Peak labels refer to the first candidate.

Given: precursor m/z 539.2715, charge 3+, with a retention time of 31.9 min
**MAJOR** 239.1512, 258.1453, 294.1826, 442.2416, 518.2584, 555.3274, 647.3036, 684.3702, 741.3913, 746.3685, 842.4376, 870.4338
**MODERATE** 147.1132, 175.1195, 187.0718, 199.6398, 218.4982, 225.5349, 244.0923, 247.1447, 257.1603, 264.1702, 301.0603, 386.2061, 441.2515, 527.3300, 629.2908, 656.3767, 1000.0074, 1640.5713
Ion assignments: 147.1132 -> y1, 518.2584 -> y4, 647.3036 -> y5, 746.3685 -> y6, 442.2416 -> b3, 555.3274 -> b4, 684.3702 -> b5, 741.3913 -> b6, 870.4338 -> b7, 257.1603 -> y2-H2O, 258.1453 -> y2-NH3, 386.2061 -> y3-H2O, 629.2908 -> y5-H2O, 527.3300 -> a4, 656.3767 -> a5, 842.4376 -> a7, 187.0718 -> EG internal, 244.0923 -> EN internal
Ranking:
1. [Carbamidomethyl]-VRELEGEVENEQK: 0.70
Precursor neutral mass: 1614.793 Da

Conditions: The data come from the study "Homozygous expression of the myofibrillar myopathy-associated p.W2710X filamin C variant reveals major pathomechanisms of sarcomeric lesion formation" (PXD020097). The sample is from Mus musculus. Experimental condition: material: soleus muscle fiber sarcoplasm, laser-microdissected; extract: tryptic digest. The protease here was trypsin. Instrument of acquisition: Q Exactive.